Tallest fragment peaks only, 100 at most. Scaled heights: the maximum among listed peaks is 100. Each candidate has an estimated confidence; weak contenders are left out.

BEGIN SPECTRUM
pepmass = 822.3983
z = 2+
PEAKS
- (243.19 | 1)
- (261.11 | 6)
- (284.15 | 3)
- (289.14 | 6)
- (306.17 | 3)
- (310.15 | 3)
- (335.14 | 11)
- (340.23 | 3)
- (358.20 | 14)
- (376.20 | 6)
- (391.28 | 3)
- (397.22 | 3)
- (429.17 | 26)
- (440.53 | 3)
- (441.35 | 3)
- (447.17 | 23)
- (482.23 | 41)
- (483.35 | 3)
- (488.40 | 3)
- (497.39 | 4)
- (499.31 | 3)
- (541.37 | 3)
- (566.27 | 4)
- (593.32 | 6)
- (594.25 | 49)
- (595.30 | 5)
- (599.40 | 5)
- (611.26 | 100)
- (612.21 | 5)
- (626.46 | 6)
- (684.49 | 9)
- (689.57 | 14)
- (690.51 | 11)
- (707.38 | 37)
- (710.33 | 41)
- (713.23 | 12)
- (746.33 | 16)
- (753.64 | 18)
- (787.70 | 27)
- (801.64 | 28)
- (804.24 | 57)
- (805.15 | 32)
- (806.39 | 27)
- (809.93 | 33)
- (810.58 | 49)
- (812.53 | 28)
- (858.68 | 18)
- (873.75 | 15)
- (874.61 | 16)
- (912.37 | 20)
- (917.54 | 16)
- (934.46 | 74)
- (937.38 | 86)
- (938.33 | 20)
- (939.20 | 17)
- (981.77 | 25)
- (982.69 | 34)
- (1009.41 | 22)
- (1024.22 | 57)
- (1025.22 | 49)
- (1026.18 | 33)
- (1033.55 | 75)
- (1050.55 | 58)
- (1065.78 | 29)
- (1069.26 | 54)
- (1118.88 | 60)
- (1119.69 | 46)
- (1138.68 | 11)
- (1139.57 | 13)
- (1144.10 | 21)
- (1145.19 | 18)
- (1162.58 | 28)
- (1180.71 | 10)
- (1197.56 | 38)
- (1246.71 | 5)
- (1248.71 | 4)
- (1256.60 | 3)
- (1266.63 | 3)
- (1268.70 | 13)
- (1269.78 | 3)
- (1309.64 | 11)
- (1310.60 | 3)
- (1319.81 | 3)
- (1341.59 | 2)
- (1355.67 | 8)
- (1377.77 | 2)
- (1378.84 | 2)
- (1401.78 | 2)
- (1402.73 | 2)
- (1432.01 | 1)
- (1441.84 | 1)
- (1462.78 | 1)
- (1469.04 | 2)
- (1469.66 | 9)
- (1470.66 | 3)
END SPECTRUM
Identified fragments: a2 = 261.11 | b2 = 289.14 | y2 = 335.14 | b3-H2O = 358.20 | b3 = 376.20 | b4-H2O = 429.17 | b4 = 447.17 | y3 = 482.23 | y3 isotope = 483.35 | a5 = 566.27 | y4-H2O = 593.32 | b5 = 594.25 | b5 isotope = 595.30 | y9²⁺ = 599.40 | y4 = 611.26 | y4 isotope = 612.21 | b6 = 707.38 | y5 = 710.33 | b8-NH3 = 917.54 | b8 = 934.46 | y7 = 937.38 | y7 isotope = 938.33 | b9 = 1033.55 | y8 = 1050.55 | b10 = 1162.58 | y9 = 1197.56 | y10 = 1268.70 | y10 isotope = 1269.78 | b11 = 1309.64 | b11 isotope = 1310.60 | y11 = 1355.67 | b12 = 1469.66 | b12 isotope = 1470.66
Best match: (+26)-DFSAFINLVEFC(cam)R
Posterior probability: 85%
Modified residues: an acetaldehyde adduct on the N-terminus and carbamidomethylation on C12
Calculated mass: 1642.7814 Da
Precursor error: +0.4 ppm
Share of listed intensity explained: 45%
Bonds covered: 10 of 12
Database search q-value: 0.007
Source protein: DNA-dependent protein kinase catalytic subunit (PRKDC, P78527)
Taxon: Homo sapiens
Observed mass: 1642.782 Da
Order not shown by the fragments: D1-F2, N7-L8

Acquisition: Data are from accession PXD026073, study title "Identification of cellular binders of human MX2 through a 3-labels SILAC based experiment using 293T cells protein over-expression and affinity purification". The sample is from Homo sapiens. The sample: strain: 293T; material: cell lysate; extract: streptavidin affinity purification. Digestion: trypsin. The mass spectrometer used for acquisition was LTQ Orbitrap Velos. MS2 resolution: low (0.5 m/z tolerance).